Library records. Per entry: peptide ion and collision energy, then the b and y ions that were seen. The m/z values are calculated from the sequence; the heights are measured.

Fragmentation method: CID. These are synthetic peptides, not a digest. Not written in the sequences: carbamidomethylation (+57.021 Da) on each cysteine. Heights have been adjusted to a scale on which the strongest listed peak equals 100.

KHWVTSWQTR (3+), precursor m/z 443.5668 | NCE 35
(175.1190,4) (y1)
(202.6162,3) (y3(2+))
(226.6239,1) (b3(2+))
(266.1612,14) (b2)
(276.1581,42) (b4(2+))
(276.1666,42) (y2)
(295.6559,21) (y4(2+))
(326.6819,17) (b5(2+))
(339.1719,23) (y5(2+))
(370.1979,18) (b6(2+))
(389.6957,29) (y6(2+))
(404.2252,100) (y3)
(439.2299,1) (y7(2+))
(452.2405,15) (b3)
(463.2376,19) (b7(2+))
(527.2668,16) (b8(2+))
(532.2696,24) (y8(2+))
(551.3089,31) (b4)
(577.7907,2) (b9(2+))
(590.3045,63) (y4)
(600.7991,11) (y9(2+))
(652.3566,18) (b5)
(677.3365,57) (y5)
(739.3886,12) (b6)
(778.3842,30) (y6)
(877.4526,2) (y7)
(925.4679,2) (b7)
(1063.5320,1) (y8)

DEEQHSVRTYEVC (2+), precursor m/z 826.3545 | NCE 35
(245.0768,1) (b2)
(278.1169,3) (y2)
(363.6381,1) (b6(2+))
(374.1194,2) (b3)
(407.1595,1) (y3)
(413.1723,1) (b7(2+))
(414.1895,1) (y6(2+))
(463.7237,1) (y7(2+))
(491.2229,1) (b8(2+))
(502.1780,1) (b4)
(507.2397,1) (y8(2+))
(541.7467,4) (b9(2+))
(570.2228,1) (y4)
(575.7691,2) (y9(2+))
(639.2369,9) (b5)
(639.7984,9) (y10(2+))
(671.2705,2) (y5)
(726.2689,6) (b6)
(737.3339,100) (b12(2+))
(768.8410,7) (y12(2+))
(825.3373,1) (b7)
(827.3716,2) (y6)
(926.4400,9) (y7)
(981.4385,7) (b8)
(1013.4720,24) (y8)
(1082.4861,4) (b9)
(1150.5310,15) (y9)
(1245.5494,7) (b10)
(1278.5896,1) (y10)
(1374.5920,11) (b11)
(1407.6321,1) (y11)
(1473.6605,8) (b12)
(1536.6747,1) (y12)

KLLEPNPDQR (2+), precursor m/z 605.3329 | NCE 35
(175.1190,1) (y1)
(242.1863,3) (b2)
(291.1865,1) (b5(2+))
(303.1775,70) (y2)
(315.1537,1) (y5(2+))
(348.2080,1) (b6(2+))
(355.2704,4) (b3)
(363.6801,3) (y6(2+))
(418.2045,1) (y3)
(428.2014,1) (y7(2+))
(454.2478,1) (b8(2+))
(484.3130,22) (b4)
(515.2573,7) (y4)
(518.2771,1) (b9(2+))
(541.2855,2) (y9(2+))
(581.3657,1) (b5)
(629.3002,2) (y5)
(695.4086,4) (b6)
(726.3529,100) (y6)
(792.4614,1) (b7)
(855.3955,21) (y7)
(907.4883,98) (b8)
(968.4796,35) (y8)
(1035.5470,2) (b9)
(1081.5636,18) (y9)